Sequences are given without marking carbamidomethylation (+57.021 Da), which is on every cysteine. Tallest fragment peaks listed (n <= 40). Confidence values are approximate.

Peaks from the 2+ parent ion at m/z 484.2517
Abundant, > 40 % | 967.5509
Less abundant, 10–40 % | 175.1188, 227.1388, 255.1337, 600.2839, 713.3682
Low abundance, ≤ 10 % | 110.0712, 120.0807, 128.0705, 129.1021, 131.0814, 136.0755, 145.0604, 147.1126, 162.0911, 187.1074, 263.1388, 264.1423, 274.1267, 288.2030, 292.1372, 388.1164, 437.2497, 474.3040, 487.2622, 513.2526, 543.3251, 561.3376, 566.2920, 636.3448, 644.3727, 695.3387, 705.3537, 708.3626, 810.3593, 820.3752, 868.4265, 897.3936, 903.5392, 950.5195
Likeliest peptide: (+26.02)-VELSHNSR
Match probability: 50%
Next best: none
Assigned peaks: 110.07 -> immonium H; 175.12 -> y1; 227.14 -> a2; 255.13 -> b2; 513.25 -> y4; 600.28 -> y5; 713.37 -> y6

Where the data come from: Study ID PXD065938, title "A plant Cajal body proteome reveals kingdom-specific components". The sample comes from Nicotiana benthamiana. The sample: material: leaf nuclear fractions and isolated Cajal bodies; extract: fluorescence-activated sorted nuclei and particles, crosslink reversed; method: label-free, Orbitrap Exploris 480, top20 HCD; pooled peak list. Protein cleavage by trypsin. Charge deconvolution was applied to those fragments whose charge was readable.